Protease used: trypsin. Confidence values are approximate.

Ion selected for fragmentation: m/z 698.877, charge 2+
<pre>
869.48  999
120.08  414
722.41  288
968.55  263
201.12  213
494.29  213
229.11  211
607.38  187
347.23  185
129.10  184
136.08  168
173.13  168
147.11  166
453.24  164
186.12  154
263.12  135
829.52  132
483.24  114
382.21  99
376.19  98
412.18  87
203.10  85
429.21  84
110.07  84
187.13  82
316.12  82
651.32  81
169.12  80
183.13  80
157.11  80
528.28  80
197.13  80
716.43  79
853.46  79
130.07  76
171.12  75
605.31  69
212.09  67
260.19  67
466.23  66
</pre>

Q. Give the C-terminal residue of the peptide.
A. Lysine (K).

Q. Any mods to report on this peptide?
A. No modification to report.

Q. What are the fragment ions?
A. 260.19: y2 +LK, 347.23: y3 +S, 494.29: y4 +F, 607.38: y5 +L, 722.41: y6 +D, 869.48: y7 +F, 968.55: y8 +V, 429.21: b4, 528.28: b5 +V, 412.18: b4-17, 173.13: a2, 316.12: int. SNN, 120.08: immonium F

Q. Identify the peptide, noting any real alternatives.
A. {"LSNNVFDLFSLK": "very strong"}

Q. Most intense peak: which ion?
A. The identity of the m/z 869.48 peak is y7: the last 7 residues (FDLFSLK), charge 1+.